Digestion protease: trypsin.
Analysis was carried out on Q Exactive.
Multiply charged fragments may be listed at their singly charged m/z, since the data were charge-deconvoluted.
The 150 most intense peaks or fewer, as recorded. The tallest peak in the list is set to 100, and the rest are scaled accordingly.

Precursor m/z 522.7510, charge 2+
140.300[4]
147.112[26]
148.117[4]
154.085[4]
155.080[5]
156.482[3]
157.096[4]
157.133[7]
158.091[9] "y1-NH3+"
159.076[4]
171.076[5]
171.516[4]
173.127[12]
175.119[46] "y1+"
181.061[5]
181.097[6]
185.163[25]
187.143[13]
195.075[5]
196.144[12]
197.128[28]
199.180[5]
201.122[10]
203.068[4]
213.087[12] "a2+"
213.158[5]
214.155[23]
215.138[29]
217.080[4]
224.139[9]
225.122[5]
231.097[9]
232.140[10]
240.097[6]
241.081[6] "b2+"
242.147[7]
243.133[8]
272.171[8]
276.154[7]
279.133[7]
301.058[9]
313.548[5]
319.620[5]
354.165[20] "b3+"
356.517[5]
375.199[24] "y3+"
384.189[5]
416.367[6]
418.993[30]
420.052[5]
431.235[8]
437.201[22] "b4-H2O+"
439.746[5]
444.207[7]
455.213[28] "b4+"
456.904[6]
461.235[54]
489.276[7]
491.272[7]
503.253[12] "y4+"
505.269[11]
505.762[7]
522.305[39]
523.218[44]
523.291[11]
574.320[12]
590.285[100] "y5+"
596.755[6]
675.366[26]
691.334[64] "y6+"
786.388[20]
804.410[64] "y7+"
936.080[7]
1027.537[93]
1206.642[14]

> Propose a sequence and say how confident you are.
[-17.0265]-QELTSQAER
Confidence: 99%

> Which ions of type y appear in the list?
y1, y3, y4, y5, y6 and y7.

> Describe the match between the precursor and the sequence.
Taking 522.7515 as the calculated m/z, the error equals -0.9 ppm.